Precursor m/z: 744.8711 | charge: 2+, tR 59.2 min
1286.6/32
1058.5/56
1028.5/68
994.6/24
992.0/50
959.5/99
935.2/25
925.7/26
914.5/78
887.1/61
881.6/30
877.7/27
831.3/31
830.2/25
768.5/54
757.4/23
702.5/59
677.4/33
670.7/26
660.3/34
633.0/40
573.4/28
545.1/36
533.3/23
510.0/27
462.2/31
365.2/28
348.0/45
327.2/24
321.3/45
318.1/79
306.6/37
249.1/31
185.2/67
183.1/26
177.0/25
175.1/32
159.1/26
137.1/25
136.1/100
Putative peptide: AMDLVQEEFLQR(+10) (confident)
Mods: a heavy SILAC label on R12
Molecular formula: C58[13C]6H103N13[15N]4O21S
Calculated mass: 1487.7318 Da
Mass error: -2.8 ppm
Share of listed intensity explained: 30%
Backbone bonds with an ion: 8 of 11
Species: Homo sapiens
Order not shown by the fragments: A1-M2, F9-Q11
What each peak is: 185.2 (y1) | 573.4 (y4) | 702.5 (y5) | 831.3 (y6) | 959.5 (y7) | 1058.5 (y8) | 1286.6 (y10) | 318.1 (b3) | 175.1 (a2)

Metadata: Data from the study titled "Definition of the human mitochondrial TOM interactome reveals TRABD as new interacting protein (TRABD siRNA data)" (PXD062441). The sample comes from Homo sapiens. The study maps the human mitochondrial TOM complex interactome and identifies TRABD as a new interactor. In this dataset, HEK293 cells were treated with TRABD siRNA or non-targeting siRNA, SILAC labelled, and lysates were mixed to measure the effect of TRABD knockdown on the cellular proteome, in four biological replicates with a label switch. Recorded for this sample: strain: HEK293 Flp-In T-REx; material: whole cell lysate; medium: SILAC DMEM high glucose with 10% dialyzed FBS; time: 72 h after siRNA transfection; silac mix: TRABD siRNA versus non-targeting siRNA. The protease used was trypsin. The instrument in this experiment was Orbitrap Ascend; ions were fragmented by HCD. Fragment m/z values are accurate only to about 0.5.